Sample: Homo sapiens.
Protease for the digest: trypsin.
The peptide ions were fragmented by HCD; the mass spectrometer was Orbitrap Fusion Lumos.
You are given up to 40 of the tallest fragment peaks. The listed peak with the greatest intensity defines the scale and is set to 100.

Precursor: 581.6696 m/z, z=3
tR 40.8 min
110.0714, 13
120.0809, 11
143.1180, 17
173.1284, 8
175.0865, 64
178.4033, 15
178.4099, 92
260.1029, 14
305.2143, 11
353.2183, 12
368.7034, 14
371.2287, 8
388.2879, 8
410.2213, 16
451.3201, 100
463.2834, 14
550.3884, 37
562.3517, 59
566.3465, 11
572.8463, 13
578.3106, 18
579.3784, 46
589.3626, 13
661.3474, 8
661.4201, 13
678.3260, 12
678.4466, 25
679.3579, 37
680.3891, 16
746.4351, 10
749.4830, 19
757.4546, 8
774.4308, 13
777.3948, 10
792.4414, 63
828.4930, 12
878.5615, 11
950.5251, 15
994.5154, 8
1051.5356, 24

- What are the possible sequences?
  (tmtpro)-SAVPSFGINDK(tmtpro)
Match confidence: almost certain
Competing matches: none in contention

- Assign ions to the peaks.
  {"120.0809": "imm. F", "305.2143": "intact tag", "451.3201": "y1", "463.2834": "b2", "562.3517": "b3", "566.3465": "y2", "680.3891": "y3", "746.4351": "b5", "950.5251": "b7"}

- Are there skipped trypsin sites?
  It has none.

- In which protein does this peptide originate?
  BBSome complex member BBS7 (BBS7, Q8IWZ6), residues 374 to 384.

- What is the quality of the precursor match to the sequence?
  The calculated value is m/z 581.6693, and the resulting error is +0.6 ppm.

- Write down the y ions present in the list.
  y1, y2 and y3.